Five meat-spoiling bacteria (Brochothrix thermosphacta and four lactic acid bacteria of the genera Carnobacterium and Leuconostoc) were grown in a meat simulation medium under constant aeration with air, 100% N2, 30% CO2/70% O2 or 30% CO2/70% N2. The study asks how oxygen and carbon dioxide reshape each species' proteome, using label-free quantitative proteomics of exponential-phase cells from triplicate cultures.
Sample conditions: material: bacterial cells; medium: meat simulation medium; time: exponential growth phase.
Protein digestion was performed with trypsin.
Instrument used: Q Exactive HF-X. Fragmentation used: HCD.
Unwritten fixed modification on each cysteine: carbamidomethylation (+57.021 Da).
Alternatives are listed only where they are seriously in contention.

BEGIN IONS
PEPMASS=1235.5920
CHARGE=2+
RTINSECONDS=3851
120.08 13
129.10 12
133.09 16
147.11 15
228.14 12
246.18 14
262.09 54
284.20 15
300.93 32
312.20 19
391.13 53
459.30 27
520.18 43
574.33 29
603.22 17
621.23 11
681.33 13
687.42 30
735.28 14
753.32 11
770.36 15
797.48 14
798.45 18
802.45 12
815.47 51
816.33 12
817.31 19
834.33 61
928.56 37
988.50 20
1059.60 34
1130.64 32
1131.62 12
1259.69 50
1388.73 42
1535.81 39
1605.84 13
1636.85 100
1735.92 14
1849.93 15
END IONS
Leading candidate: M[Oxidation]NEETNVTFEEAMIQLDNVVK
Confidence: secure
Competing matches: none
PTMs: oxidation on M1 | Elemental formula: C104H168N26O39S2 | Theoretical neutral mass: 2469.1403 Da | Intensity explained: 79% | Protein: Exodeoxyribonuclease 7 small subunit (xseB, A0A1D2LNW5) | Organism: Brochothrix thermosphacta
Marked peaks: 120.08 (imm F), 129.10 (y1-H2O), 147.11 (y1), 246.18 (y2), 262.09 (b2), 391.13 (b3), 459.30 (y4), 520.18 (b4), 574.33 (y5), 603.22 (b5-H2O), 621.23 (b5), 687.42 (y6), 735.28 (b6), 798.45 (y7-NH3), 815.47 (y7), 816.33 (b7-H2O), 817.31 (b7-NH3), 834.33 (b7), 928.56 (y8), 1059.60 (y9), 1130.64 (y10), 1259.69 (y11), 1388.73 (y12), 1535.81 (y13), 1636.85 (y14), 1735.92 (y15)